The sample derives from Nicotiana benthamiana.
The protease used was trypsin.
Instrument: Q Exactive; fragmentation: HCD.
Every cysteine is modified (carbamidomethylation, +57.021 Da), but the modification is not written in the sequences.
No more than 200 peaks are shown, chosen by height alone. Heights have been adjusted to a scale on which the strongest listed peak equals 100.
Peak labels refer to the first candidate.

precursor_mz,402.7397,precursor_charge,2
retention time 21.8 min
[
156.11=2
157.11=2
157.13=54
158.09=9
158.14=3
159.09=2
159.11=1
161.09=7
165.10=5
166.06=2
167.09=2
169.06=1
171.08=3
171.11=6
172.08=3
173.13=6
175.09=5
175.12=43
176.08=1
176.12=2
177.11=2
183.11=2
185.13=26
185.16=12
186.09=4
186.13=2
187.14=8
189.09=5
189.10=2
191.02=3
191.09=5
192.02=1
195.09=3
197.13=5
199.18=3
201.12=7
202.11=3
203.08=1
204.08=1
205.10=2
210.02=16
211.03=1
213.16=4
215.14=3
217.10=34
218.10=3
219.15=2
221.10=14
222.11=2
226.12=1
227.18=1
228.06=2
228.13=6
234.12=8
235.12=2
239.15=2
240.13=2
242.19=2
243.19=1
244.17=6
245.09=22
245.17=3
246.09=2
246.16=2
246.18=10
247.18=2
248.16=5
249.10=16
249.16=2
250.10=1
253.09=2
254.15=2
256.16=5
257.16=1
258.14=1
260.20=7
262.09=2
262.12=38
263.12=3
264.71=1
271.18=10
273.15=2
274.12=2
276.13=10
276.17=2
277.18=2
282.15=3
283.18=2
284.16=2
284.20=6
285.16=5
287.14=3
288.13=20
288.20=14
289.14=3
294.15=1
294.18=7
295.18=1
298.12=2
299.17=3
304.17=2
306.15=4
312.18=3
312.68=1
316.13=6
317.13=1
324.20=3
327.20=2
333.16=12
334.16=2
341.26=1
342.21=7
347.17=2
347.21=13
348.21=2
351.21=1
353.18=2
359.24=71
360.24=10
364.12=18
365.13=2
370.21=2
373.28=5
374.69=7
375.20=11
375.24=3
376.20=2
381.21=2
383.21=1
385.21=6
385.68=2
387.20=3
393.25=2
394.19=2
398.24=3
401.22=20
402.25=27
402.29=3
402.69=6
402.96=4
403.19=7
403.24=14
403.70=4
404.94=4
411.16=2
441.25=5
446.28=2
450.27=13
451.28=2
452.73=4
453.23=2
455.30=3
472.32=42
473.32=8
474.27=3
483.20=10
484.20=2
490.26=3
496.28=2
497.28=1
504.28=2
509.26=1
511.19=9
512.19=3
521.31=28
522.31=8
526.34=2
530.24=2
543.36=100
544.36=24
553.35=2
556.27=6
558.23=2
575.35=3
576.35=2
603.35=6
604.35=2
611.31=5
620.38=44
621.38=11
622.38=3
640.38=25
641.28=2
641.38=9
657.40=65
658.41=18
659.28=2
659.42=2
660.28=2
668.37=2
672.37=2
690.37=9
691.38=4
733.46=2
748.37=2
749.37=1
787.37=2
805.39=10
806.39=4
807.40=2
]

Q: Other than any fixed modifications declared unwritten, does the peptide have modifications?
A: No modification to report.

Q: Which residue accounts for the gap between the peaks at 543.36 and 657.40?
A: The peaks are 114.04 apart, matching asparagine (N) with residue mass 114.04.

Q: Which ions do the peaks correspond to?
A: y1-H2O = 157.11, internal AL-CO = 157.13, y1-NH3 = 158.09, internal AL-CO 13C = 158.14, y1 = 175.12, y1 13C = 176.12, internal AL = 185.13, internal NA = 186.09, internal AL 13C = 186.13, a2 = 234.12, b2-NH3 = 245.09, b2-NH3 13C = 246.09, internal ALA = 256.16, b2 = 262.12, b2 13C = 263.12, y2-NH3 = 271.18, y2 = 288.20, internal NAL = 299.17, b3-NH3 = 316.13, b3-NH3 13C = 317.13, b3 = 333.16, b3 13C = 334.16, y3-NH3 = 342.21, y3 = 359.24, y3 13C = 360.24, internal NALA = 370.21, y4-NH3 = 455.30, y4 = 472.32, y4 13C = 473.32, y5 = 543.36, y5 13C = 544.36, y6-NH3 = 640.38, y6-NH3 13C = 641.38, y6 = 657.40, y6 13C = 658.41

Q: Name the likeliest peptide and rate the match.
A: FNALAIR (99%)

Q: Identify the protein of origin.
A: 30S ribosomal protein S13, chloroplastic (LOC104242325, A0A1U7Y164, Nicotiana sylvestris), residues 116 to 122; number of other genes with the same peptide: 2.

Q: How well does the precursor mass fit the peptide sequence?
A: theoretical_mz=402.7400; error=-0.7 ppm.

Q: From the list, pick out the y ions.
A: y1, y2, y3, y4, y5 and y6.